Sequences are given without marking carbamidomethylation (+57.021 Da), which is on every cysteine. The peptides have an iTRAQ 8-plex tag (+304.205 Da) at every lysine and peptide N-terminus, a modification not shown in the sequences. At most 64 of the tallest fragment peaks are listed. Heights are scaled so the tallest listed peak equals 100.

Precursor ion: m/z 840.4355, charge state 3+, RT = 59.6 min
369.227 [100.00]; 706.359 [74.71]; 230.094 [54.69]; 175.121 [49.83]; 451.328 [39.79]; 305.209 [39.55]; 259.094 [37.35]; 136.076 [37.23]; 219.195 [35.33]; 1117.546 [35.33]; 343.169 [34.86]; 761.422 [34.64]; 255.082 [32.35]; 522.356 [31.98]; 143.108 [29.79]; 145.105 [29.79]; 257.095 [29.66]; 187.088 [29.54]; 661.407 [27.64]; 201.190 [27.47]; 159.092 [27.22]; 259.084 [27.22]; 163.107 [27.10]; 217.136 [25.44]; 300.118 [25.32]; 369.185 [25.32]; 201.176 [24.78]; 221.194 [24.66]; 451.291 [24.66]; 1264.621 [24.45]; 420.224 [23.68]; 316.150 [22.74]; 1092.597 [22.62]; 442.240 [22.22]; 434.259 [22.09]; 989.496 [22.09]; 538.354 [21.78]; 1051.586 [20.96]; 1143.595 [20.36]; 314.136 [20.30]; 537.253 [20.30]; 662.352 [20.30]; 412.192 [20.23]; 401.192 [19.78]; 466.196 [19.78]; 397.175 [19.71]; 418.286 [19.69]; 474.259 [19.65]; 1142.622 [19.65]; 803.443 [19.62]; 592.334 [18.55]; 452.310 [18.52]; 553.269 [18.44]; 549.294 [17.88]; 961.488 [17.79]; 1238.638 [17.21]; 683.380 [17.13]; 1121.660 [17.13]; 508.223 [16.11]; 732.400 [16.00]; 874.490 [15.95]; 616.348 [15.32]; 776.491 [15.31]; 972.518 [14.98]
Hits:
1) ESAGGPWQFIGLMPLFDPPR, highly likely, 90%
PTMs: only the fixed ones
Theoretical neutral mass: 2518.2986 Da
Cleavages seen: 10 of 19
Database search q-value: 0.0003
Residues the ladder does not order: S2-A3, P6-W7, G11-L12, M13-D17
Peak annotations: 175.121 (y(1)), 369.227 (y(3)), 972.518 (y(8)), 1142.622 (y(10)), 434.259 (b(1)), 592.334 (b(3)), 706.359 (b(5)), 989.496 (b(7)), 1117.546 (b(8)), 1264.621 (b(9)), 1238.638 (y(11)-NH3), 159.092 (immonium W)

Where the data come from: The sample originates from Arachis hypogaea. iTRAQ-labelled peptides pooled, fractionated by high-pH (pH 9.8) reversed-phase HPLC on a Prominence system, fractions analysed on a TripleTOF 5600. Recorded for this sample: run type: fraction series; material: shell; extract: high-pH reversed-phase peptide fraction; itraq channels: mixed treatment conditions. Digestion: trypsin. Instrument for these spectra: TripleTOF 5600.